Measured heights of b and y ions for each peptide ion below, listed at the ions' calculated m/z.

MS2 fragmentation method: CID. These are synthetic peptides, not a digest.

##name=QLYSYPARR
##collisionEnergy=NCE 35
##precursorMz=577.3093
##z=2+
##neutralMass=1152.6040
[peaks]
175.119 55 [y1]; 242.150 20 [b2]; 250.159 7 [y4++]; 331.220 16 [y2]; 331.690 16 [y5++]
375.206 17 [y6++]; 402.257 9 [y3]; 405.213 31 [b3]; 456.738 51 [y7++]; 490.253 17 [b8++]
492.245 16 [b4]; 499.310 100 [y4]; 513.280 36 [y8++]; 655.309 5 [b5]; 662.373 22 [y5]
749.405 31 [y6]; 752.361 5 [b6]; 823.398 2 [b7]; 912.469 36 [y7]; 979.500 78 [b8]
1025.553 2 [y8]

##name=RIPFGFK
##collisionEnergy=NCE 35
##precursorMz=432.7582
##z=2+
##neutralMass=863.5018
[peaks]
147.113 17 [y1]; 257.660 1 [b4++]; 270.192 11 [b2]; 286.171 2 [b5++]; 294.181 11 [y2]
298.166 1 [y5++]; 351.203 13 [y3]; 354.708 1 [y6++]; 359.705 2 [b6++]; 367.245 1 [b3]
498.271 3 [y4]; 514.314 16 [b4]; 571.335 58 [b5]; 595.324 22 [y5]; 708.408 5 [y6]
718.404 100 [b6]

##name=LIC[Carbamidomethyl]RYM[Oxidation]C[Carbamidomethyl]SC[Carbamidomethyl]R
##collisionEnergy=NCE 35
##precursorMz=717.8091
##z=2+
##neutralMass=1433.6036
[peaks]
227.175 9 [b2]; 335.150 31 [y2]; 387.206 26 [b3]; 422.182 54 [y3]; 507.222 9 [b7++]
524.710 18 [y7++]; 543.307 100 [b4]; 582.212 72 [y4]; 604.725 52 [y8++]; 630.753 28 [b9++]
661.267 15 [y9++]; 706.370 46 [b5]; 729.248 27 [y5]; 853.406 58 [b6]; 892.311 90 [y6]
1013.437 37 [b7]; 1048.412 1 [y7]; 1100.469 48 [b8]; 1208.443 2 [y8]; 1260.499 43 [b9]

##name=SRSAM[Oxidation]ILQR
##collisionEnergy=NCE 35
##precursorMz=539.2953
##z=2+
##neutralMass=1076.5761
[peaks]
175.119 57 [y1]; 244.140 48 [b2]; 265.176 1 [y4++]; 275.126 1 [b5++]; 303.178 44 [y2]
331.172 17 [b3]; 374.213 11 [y6++]; 388.210 16 [b7++]; 402.210 15 [b4]; 416.262 29 [y3]
417.729 8 [y7++]; 452.239 13 [b8++]; 529.346 100 [y4]; 549.245 15 [b5]; 662.329 42 [b6]
676.381 20 [y5]; 747.418 31 [y6]; 775.413 55 [b7]; 834.450 99 [y7]; 903.472 96 [b8]

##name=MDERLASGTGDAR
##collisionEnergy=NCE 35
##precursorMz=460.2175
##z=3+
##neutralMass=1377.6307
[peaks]
175.119 8 [y1]; 181.095 1 [y3++]; 209.606 1 [y4++]; 246.156 89 [y2]; 247.075 34 [b2]
260.130 8 [y5++]; 266.613 1 [b4++]; 288.640 7 [y6++]; 323.155 53 [b5++]; 332.156 5 [y7++]
358.673 54 [b6++]; 361.183 10 [y3]; 367.675 48 [y8++]; 376.117 1 [b3]; 402.189 35 [b7++]
418.204 60 [y4]; 424.217 4 [y9++]; 430.700 9 [b8++]; 481.224 20 [b9++]; 502.268 8 [y10++]
519.252 24 [y5]; 532.218 4 [b4]; 566.789 100 [y11++]; 567.248 100 [b11++]; 576.274 24 [y6]
645.302 38 [b5]; 663.306 31 [y7]; 716.340 38 [b6]; 734.343 17 [y8]; 803.372 11 [b7]
860.393 5 [b8]; 961.441 1 [b9]; 1003.528 1 [y10]

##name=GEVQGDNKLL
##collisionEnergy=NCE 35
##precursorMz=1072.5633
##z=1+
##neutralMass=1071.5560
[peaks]
373.281 1 [y3]; 414.198 1 [b4]; 471.220 2 [b5]; 487.324 8 [y4]; 586.247 3 [b6]
602.351 1 [y5]; 659.372 7 [y6]; 700.290 5 [b7]; 787.431 2 [y7]; 828.385 12 [b8]
886.499 19 [y8]; 941.469 100 [b9]; 1015.542 1 [y9]